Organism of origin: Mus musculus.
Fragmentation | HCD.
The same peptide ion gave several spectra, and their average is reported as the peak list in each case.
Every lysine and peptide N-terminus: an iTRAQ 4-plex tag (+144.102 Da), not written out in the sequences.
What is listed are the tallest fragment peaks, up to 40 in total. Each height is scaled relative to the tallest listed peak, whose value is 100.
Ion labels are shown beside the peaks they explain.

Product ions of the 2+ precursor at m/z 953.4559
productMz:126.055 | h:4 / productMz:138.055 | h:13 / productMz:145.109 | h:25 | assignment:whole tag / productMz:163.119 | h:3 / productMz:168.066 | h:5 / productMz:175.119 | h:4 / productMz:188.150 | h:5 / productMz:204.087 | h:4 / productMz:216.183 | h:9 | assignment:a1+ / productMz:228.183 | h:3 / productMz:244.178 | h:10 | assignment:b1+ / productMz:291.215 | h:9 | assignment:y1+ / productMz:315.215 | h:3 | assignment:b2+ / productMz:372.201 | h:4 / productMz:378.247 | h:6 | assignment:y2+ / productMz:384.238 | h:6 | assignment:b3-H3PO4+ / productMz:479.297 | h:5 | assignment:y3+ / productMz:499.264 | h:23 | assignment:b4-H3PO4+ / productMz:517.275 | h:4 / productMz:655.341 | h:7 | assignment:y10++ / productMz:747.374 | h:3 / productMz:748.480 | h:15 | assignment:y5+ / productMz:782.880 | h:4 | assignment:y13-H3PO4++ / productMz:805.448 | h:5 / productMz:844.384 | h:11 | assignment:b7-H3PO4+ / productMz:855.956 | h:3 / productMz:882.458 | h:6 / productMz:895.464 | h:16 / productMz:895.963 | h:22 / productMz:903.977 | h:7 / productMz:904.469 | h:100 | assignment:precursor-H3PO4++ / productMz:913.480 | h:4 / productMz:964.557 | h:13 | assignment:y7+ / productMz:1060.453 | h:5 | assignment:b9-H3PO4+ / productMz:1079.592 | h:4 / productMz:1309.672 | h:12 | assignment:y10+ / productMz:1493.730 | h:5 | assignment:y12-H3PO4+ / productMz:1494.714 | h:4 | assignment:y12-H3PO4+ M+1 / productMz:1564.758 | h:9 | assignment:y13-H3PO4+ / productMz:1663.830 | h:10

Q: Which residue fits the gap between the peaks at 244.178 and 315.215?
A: Spacing 71.037 -> alanine (A), residue mass 71.037.

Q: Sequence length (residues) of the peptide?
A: Residue count: 14.

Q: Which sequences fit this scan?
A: VAS(ph)DTEDTDRITSK
Conf.: 0.98

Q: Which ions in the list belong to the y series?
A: y1, y2, y3, y5, y7 and y10.

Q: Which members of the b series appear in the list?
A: b1 and b2.